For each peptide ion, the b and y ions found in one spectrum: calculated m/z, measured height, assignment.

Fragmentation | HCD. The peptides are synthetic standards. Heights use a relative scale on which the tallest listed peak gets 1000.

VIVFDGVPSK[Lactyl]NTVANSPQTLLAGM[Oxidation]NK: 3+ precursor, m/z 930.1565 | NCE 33
147.113[99] "y1+";213.160[1000] "b2+"
261.156[108] "y2+";312.228[324] "b3+"
408.191[77] "y3+";465.213[405] "y4+"
536.250[457] "y5+";544.792[281] "y10++"
574.324[47] "b5+";588.308[33] "y11++"
631.345[254] "b6+";649.334[424] "y6+"
730.413[202] "b7+";762.418[140] "y7+"
863.466[200] "y8+";991.524[75] "y9+"
1030.028[63] "y19++";1070.568[41] "b20++"
1088.577[658] "y10+";1175.609[240] "y11+"
1289.652[210] "y12+";1360.689[357] "y13+"
1459.757[77] "y14+";1560.805[41] "y15+"

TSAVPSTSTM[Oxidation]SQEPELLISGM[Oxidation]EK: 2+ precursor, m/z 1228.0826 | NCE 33
147.113[114] "y1+";189.087[133] "b2+"
260.124[978] "b3+";359.193[291] "b4+"
423.191[61] "y3+";480.212[337] "y4+"
567.244[1000] "y5+";680.328[418] "y6+"
793.412[237] "y7+";906.496[145] "y8+"
1048.990[242] "y19++";1132.592[765] "y10+"
1261.634[200] "y11+";1389.693[88] "y12+"
1476.725[152] "y13+"

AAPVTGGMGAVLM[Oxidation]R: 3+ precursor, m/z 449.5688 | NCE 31
143.081[205] "b2+";175.119[1000] "y1+"
240.134[64] "b3+";267.657[214] "y4++"
322.154[253] "y2+";425.717[10] "y8++"
435.238[820] "y3+";454.228[51] "y9++"
534.307[348] "y4+";554.286[80] "y11++"
554.293[80] "b7+";602.812[131] "y12++"
605.344[76] "y5+";662.365[64] "y6+"
685.334[41] "b8+";742.355[85] "b9+"
907.449[85] "y9+";912.461[26] "b11+"
1008.497[53] "y10+";1107.565[5] "y11+"

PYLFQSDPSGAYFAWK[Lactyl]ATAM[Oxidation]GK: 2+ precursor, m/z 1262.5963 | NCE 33
147.113[44] "y1+";204.134[92] "y2+"
261.123[1000] "b2+";351.170[143] "y3+"
374.207[558] "b3+";422.207[84] "y4+"
521.276[147] "b4+";523.254[136] "y5+"
594.292[183] "y6+";649.334[88] "b5+"
794.408[85] "y7+";851.393[141] "b7+"
980.487[86] "y8+";1051.524[50] "y9+"
1198.593[36] "y10+";1361.656[40] "y11+"
1673.799[78] "y15+"

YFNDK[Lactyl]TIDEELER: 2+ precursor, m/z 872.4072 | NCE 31
175.119[454] "y1+";304.162[247] "y2+"
311.139[643] "b2+";417.246[138] "y3+"
421.190[9] "b6++";425.182[121] "b3+"
535.245[7] "b8++";540.209[218] "b4+"
546.288[199] "y4+";664.288[43] "b10++"
675.331[306] "y5+";740.325[71] "b5+"
790.358[493] "y6+";903.442[458] "y7+"
954.457[6] "b7+";1004.490[1000] "y8+"
1204.606[216] "y9+";1319.633[382] "y10+"
1433.675[357] "y11+";1580.744[12] "y12+"

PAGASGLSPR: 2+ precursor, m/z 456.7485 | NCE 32
169.097[354] "b2+";175.119[610] "y1+"
226.119[262] "b3+";265.158[3] "y5++"
272.172[39] "y2+";297.156[76] "b4+"
344.193[4] "y7++";359.204[71] "y3+"
384.188[35] "b5+";472.288[67] "y4+"
529.309[191] "y5+";554.293[19] "b7+"
616.341[403] "y6+";687.378[139] "y7+"
744.400[1000] "y8+";815.437[740] "y9+"

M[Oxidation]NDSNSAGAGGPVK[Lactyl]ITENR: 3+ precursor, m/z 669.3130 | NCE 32
175.119[363] "y1+";262.086[111] "b2+"
289.162[432] "y2+";316.672[31] "y5++"
377.113[102] "b3+";416.730[44] "y6++"
418.204[280] "y3+";464.145[46] "b4+"
466.264[10] "y7++";514.790[649] "y8++"
519.252[901] "y4+";543.301[97] "y9++"
571.812[10] "y10++";578.188[36] "b5+"
607.330[35] "y11++";632.336[1000] "y5+"
665.220[170] "b6+";671.360[31] "y13++"
736.257[52] "b7+";793.278[166] "b8+"
815.413[19] "y16++";832.452[951] "y6+"
864.315[10] "b9+";921.337[14] "b10+"
931.521[233] "y7+";978.358[135] "b11+"
1028.573[517] "y8+";1085.595[127] "y9+"
1142.616[228] "y10+";1174.479[78] "b13+"
1213.654[19] "y11+";1270.675[40] "y12+"
1374.595[5] "b14+"

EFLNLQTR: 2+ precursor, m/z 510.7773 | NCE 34
175.119[1000] "y1+";276.167[103] "y2+"
277.118[190] "b2+";404.225[218] "y3+"
517.309[240] "y4+";631.352[470] "y5+"
744.436[328] "y6+"

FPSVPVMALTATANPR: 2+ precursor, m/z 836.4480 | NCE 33
175.119[47] "y1+";245.128[93] "b2+"
272.172[22] "y2+";332.160[130] "b3+"
422.238[7] "y8++";431.229[44] "b4+"
558.299[27] "y5+";621.337[13] "y12++"
629.337[38] "y6+";730.384[103] "y7+"
843.468[91] "y8+";914.505[116] "y9+"
1045.546[139] "y10+";1144.614[58] "y11+"
1241.667[1000] "y12+";1340.735[19] "y13+"
1427.767[79] "y14+"

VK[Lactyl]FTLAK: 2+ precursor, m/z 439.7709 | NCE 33
147.113[452] "y1+";218.150[597] "y2+"
300.192[474] "b2+";331.234[396] "y3+"
390.237[88] "y6++";432.282[333] "y4+"
447.260[80] "b3+";548.308[87] "b4+"
579.350[1000] "y5+";779.466[730] "y6+"